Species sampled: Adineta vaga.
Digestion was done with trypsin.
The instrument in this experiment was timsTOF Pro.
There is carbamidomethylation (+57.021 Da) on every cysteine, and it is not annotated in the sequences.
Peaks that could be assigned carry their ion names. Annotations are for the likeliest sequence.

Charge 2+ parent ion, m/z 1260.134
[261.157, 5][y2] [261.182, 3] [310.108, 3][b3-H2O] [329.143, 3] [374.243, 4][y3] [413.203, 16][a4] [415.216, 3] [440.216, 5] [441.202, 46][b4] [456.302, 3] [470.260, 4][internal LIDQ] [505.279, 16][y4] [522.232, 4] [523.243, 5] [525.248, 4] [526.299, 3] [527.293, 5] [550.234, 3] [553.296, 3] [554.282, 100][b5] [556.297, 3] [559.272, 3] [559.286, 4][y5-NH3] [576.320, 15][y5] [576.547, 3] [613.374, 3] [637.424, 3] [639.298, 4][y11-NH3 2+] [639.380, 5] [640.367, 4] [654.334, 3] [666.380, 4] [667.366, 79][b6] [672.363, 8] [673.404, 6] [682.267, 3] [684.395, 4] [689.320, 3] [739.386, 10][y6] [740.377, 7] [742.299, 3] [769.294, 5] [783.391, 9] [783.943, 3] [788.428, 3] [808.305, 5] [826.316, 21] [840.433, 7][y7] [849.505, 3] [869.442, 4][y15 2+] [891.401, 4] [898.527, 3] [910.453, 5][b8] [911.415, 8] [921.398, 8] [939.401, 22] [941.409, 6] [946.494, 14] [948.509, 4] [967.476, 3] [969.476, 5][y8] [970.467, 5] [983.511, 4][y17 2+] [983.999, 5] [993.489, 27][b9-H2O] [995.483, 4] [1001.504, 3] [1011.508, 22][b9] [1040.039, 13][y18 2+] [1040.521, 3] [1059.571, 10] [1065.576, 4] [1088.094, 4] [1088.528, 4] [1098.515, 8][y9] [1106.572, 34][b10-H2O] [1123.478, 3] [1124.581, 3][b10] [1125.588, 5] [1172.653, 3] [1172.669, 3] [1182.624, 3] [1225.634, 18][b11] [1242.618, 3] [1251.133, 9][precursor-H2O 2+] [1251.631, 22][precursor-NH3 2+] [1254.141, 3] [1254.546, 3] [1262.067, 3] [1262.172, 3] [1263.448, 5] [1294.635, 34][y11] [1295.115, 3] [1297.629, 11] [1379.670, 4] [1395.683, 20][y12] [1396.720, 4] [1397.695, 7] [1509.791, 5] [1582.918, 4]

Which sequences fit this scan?
(pyro)-QSEILIDQTITPVEETYAMLNK
ID confidence: 99%

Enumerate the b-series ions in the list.
b4, b5, b6, b8, b9, b10 and b11.